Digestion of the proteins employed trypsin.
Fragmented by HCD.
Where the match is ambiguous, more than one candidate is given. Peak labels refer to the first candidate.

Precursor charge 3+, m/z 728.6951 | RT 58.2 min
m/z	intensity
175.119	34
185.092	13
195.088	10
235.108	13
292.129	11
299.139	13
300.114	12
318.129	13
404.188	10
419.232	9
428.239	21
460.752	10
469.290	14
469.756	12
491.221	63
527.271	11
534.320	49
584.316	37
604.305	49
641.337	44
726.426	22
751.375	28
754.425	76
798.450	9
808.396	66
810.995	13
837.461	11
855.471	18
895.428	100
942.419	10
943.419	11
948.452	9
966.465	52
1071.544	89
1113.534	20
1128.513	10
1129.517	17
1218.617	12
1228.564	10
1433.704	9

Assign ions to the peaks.
y1 175.119, y3 404.188, y4 491.221, y5 604.305, y6 751.375, y7 808.396, y8 895.428, y9 966.465, y10 1113.534, y11 1228.564, b4 469.290, b5 584.316, b6 641.337, b7 754.425, b8 855.471, b8++ 428.239, b10 1071.544, b11 1218.617, b14 1433.704, y9-H2O 948.452, b8-H2O 837.461, b8-H2O++ 419.232, b9-H2O++ 469.756, b10-H2O++ 527.271, a7 726.426, internal-SGF 292.129, internal-TTD 318.129

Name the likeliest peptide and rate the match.
RALQDGLTTDFASGFISNDR (99%)

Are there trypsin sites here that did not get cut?
Uncut after R1; total 1.

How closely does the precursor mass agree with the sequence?
Calculation gives m/z 728.6942, hence an error of +1.3 ppm.

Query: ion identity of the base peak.
Assignment for m/z 895.428: y8, i.e. the last 8 residues (SGFISNDR), charge 1+.